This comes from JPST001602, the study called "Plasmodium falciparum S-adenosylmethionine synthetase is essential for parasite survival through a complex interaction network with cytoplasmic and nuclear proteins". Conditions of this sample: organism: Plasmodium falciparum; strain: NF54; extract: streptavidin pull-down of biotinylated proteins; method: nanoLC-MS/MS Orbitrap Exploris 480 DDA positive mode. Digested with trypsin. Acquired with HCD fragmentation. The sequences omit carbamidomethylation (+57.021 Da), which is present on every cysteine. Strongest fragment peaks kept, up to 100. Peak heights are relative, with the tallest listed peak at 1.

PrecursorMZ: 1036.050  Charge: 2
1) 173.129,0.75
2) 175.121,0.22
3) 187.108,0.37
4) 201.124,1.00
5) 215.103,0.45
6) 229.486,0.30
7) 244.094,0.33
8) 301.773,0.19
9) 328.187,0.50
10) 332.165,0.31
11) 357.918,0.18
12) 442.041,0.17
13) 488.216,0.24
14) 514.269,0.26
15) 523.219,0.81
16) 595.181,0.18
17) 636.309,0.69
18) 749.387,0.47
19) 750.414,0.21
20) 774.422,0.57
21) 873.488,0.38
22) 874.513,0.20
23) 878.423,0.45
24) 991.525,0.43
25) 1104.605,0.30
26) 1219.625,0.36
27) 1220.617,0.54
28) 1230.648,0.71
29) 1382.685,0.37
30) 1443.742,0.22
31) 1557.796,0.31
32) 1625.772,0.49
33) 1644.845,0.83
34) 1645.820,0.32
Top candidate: DVIVSNNVEDIVWQAITR
Certainty: almost certain
Modified residues: none | Calculated mass: 2070.0746 Da | Intensity explained: 34% | Cleavages seen: 9 of 17 | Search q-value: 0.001 | Neutral mass: 2070.085 Da
Annotation: 175.121 -> y1 | 187.108 -> a2 | 215.103 -> b2 | 328.187 -> b3 | 514.269 -> int DIVW | 774.422 -> y6 | 873.488 -> y7 | 1230.648 -> y10 | 1443.742 -> y12 | 1557.796 -> y13 | 1644.845 -> y14
Another precursor seems to contribute: SIMLNEYDLLEILSCEK (2+, m/z 1035.51): 201.124 -> b2 | 332.165 -> b3 | 523.219 -> y4 | 749.387 -> y6 | 878.423 -> y7 | 1104.605 -> y9 | 1219.625 -> y10 | 1382.685 -> y11 | 1625.772 -> y13